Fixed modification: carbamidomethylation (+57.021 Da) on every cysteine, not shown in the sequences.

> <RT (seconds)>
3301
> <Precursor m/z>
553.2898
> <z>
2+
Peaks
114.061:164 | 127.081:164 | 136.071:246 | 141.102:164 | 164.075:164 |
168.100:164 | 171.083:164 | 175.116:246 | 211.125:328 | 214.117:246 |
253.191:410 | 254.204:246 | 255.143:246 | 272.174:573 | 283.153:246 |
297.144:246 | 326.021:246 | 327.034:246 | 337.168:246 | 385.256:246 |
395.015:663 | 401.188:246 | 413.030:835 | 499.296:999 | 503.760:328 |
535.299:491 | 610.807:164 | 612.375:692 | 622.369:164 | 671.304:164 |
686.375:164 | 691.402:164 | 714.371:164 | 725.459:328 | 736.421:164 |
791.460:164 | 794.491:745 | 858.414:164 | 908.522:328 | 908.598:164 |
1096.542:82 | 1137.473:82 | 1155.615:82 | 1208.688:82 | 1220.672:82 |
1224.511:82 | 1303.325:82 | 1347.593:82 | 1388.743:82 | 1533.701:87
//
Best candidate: VNS(ph)ILNLPR - 0.50; or VNS(ph)LLNLPR - 0.50
Observed mass: 1104.565 Da
Fragment ions, assuming the first: y1 at 175.116, b2 at 214.117, y2-NH3 at 255.143, y2 at 272.174, y3 at 385.256, y4 at 499.296, y8++ at 503.760, y5 at 612.375, y6 at 725.459, b7-H3PO4 at 736.421, y7-H3PO4 at 794.491, y8-H3PO4 at 908.522

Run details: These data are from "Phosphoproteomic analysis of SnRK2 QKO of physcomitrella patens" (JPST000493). Experimental condition: organism: Physcomitrella patens. Digest: trypsin. MS instrument: TripleTOF 5600.